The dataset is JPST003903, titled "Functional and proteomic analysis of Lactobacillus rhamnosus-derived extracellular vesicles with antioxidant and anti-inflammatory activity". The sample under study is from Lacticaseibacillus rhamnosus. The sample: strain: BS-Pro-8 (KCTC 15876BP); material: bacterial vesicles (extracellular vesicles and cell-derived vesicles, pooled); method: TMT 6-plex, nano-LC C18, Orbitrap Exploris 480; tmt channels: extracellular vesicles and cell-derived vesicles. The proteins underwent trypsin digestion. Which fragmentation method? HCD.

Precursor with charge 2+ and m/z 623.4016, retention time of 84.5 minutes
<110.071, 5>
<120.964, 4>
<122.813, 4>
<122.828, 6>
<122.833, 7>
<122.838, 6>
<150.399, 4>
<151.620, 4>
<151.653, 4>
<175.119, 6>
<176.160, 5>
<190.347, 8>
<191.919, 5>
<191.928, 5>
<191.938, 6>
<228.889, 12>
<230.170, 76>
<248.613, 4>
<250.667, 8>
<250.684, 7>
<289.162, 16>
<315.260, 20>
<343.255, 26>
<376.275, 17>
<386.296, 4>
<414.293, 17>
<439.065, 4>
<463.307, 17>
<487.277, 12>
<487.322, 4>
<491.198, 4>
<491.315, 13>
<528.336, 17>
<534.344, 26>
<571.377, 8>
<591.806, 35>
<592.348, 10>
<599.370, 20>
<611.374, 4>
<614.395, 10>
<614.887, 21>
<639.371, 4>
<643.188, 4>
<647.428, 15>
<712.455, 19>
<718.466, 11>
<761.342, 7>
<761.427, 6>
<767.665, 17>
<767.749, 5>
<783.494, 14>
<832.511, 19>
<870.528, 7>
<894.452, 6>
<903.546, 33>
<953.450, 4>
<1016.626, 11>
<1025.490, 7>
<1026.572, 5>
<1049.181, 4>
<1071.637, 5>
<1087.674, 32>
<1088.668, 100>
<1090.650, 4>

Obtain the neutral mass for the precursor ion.
With 1.00728 as the proton mass, (m/z − 1.00728) × 2 = 1244.789 Da.

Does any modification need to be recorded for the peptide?
Yes - a TMT 6/10/11-plex tag on the N-terminus and a TMT 6/10/11-plex tag on K8.

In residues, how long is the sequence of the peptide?
Peptide length = 8 residues.

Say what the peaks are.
[(376.275, "y1 +K(tmt)"), (463.307, "y2 +S"), (534.344, "y3 +A"), (647.428, "y4 +L"), (718.466, "y5 +A"), (832.511, "y6 +N"), (903.546, "y7 +A"), (343.255, "b1 +(tmt)-L"), (414.293, "b2 +A"), (528.336, "b3 +N"), (599.370, "b4 +A"), (712.455, "b5 +L"), (783.494, "b6 +A"), (870.528, "b7 +S"), (315.260, "a1"), (386.296, "a2"), (571.377, "a4"), (614.395, "precursor-H2O++"), (614.887, "precursor-NH3++"), (230.170, "cleaved tag")]

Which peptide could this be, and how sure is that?
#1 (tmt)-LANALASK(tmt): confident, 99%

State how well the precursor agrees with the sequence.
Since the calculated m/z is 623.4002, the error works out to +2.3 ppm.

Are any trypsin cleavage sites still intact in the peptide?
None.